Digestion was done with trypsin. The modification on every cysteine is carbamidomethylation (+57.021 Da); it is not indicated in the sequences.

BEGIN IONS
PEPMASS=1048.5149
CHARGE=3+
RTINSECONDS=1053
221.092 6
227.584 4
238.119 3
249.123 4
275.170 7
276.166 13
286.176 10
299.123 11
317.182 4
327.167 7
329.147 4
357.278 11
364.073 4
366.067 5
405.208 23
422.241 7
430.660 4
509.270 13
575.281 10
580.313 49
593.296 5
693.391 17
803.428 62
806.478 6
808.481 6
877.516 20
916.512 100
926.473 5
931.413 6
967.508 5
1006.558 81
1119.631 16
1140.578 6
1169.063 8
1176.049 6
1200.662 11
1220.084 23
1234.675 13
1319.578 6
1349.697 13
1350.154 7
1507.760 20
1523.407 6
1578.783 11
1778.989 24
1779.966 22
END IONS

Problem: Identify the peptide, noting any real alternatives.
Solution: VSSATFITGDDDKDLASADDIEALIASFGAK 0.99

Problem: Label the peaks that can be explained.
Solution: 275.170 y3 | 422.241 y4 | 509.270 y5 | 580.313 y6 | 693.391 y7 | 806.478 y8 | 877.516 y9 | 1006.558 y10 | 1119.631 y11 | 1234.675 y12 | 1349.697 y13 | 1507.760 y15 | 1578.783 y16 | 1169.063 y23^2 | 593.296 b6 | 405.208 y4-NH3 | 327.167 b4-H2O | 575.281 b6-H2O | 249.123 internal-TF

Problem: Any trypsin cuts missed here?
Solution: 1: after K13.

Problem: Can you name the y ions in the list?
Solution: y3, y4, y5, y6, y7, y8, y9, y10, y11, y12, y13, y15, y16 and y23.